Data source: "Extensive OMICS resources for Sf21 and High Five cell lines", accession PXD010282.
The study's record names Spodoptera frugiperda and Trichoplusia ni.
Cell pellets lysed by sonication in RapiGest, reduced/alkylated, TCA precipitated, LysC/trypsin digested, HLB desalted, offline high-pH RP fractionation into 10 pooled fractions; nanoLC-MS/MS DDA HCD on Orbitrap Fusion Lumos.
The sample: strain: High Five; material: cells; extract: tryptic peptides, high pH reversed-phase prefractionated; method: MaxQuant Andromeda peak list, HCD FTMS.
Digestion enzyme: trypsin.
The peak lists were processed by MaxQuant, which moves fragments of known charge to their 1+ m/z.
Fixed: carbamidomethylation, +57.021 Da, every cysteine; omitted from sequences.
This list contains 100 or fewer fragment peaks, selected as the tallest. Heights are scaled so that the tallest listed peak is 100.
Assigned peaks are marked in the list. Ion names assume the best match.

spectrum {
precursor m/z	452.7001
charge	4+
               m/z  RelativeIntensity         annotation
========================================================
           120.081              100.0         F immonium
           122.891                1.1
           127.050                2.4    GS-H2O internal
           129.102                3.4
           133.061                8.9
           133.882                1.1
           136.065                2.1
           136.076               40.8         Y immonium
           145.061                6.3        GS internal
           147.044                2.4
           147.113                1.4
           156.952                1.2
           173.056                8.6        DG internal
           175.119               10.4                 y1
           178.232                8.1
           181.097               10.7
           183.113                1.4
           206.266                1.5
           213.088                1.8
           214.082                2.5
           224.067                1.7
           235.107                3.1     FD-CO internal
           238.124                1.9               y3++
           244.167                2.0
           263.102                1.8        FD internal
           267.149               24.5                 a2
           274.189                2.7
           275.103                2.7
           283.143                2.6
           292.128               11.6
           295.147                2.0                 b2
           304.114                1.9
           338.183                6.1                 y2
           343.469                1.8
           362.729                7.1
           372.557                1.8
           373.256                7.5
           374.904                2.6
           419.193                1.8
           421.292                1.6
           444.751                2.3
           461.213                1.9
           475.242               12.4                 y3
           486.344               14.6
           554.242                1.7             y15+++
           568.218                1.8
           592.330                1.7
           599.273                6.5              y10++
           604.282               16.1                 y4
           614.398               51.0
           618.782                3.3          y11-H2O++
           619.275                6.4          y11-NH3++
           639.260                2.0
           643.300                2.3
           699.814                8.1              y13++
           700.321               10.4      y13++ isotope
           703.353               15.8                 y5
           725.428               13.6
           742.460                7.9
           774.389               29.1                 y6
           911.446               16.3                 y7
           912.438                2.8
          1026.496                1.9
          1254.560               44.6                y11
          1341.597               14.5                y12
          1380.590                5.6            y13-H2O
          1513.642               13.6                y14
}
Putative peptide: FFDGSGGNDHAVEHYR - 0.99
Modified residues: none; Elemental formula: C79H106N24O26; Monoisotopic mass: 1806.7710 Da; Intensity explained: 67%; Order not shown by the fragments: G7-D9